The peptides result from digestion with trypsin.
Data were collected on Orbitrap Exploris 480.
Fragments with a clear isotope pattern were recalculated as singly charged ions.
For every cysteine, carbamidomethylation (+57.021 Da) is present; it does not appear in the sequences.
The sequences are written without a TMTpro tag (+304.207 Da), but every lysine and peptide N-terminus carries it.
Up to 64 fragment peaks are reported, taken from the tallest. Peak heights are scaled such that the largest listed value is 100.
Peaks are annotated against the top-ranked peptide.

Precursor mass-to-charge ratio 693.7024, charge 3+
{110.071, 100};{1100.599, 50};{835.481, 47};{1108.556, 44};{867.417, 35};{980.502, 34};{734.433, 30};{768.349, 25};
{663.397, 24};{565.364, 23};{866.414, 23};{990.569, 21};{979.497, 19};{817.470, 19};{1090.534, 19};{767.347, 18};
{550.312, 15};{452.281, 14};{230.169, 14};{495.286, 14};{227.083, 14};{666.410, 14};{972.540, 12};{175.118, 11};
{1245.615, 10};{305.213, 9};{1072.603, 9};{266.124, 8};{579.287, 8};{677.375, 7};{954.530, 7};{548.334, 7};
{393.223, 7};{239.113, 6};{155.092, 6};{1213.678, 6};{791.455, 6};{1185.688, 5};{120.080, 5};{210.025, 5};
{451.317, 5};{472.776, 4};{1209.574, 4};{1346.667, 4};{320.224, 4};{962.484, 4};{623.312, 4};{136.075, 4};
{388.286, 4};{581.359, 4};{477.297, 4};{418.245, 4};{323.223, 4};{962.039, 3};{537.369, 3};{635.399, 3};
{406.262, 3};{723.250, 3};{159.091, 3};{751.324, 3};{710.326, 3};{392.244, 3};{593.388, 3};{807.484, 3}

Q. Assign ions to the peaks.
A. 175.118: y1+ +R; 393.223: y3+ +AF; 579.287: y5+ +GE; 710.326: y6+ +M; 767.347: y7+ +G; 866.414: y8+ +V; 979.497: y9+ +I; 392.244: b1+ +S; 550.312: b3+ +GT; 663.397: b4+ +L; 734.433: b5+ +A; 835.481: b6+ +T; 972.540: b7+ +H; 1100.599: b8+ +Q; 1213.678: b9+ +I; 1090.534: y10-NH3+; 817.470: b6-H2O+; 954.530: b7-H2O+; 635.399: a4+; 807.484: a6+; 1072.603: a8+; 1185.688: a9+; 239.113: int. TH; 266.124: int. HQ; 110.071: immonium H; 120.080: immonium F; 305.213: intact tag

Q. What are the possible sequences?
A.
  SGTLATHQIVGMGEAFR	confident, 99%

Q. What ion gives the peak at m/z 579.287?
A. m/z 579.287, ion y5+, the last 5 residues (GEAFR), charge 1+.

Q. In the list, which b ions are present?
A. b1, b3, b4, b5, b6, b7, b8 and b9.

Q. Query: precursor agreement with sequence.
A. Calculated m/z 693.7041 implies an error of -2.4 ppm.